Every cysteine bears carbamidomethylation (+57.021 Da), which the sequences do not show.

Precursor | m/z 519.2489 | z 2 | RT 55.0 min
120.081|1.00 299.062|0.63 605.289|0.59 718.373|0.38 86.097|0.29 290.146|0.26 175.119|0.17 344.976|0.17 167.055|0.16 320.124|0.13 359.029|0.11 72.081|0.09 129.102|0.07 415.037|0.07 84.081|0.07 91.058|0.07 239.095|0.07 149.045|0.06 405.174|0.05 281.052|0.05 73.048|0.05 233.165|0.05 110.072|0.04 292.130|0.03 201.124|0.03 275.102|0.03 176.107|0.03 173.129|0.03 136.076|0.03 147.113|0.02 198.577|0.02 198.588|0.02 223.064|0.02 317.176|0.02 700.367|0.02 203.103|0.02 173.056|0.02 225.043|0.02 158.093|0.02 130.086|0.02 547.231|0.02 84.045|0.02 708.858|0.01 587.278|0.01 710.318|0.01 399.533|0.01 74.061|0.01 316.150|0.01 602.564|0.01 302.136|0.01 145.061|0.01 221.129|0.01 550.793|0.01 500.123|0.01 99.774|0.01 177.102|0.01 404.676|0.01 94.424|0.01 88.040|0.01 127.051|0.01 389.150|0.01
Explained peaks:
175.119: y1 +R
290.146: y2 +D
405.174: y3 +D
605.289: y5 +SL
718.373: y6 +L
173.056: b2 +DG
320.124: b3 +F
158.093: y1-NH3
587.278: y5-H2O
700.367: y6-H2O
88.040: a1
145.061: a2
292.130: a3
173.129: int(LS-CO)
201.124: int(LS)
316.150: int(SLD)
86.097: imm L/I
120.081: imm F
Peptide matches: {"DGFLSLDDR": 0.99}
Modified residues: none; Monoisotopic mass: 1036.4825 Da; Explained intensity: 58%; Cleavages seen: 6 of 8; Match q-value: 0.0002; Order not fixed by the main ion series: D1-G2, S5-L6

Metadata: The biological material was derived from Schistosoma mansoni. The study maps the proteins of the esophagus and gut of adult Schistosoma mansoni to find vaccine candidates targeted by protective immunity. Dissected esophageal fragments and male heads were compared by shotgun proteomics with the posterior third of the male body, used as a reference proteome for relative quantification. The sample: material: esophageal fragment; time: adult, 45 days after mouse infection. The peptides come from proteins digested with trypsin.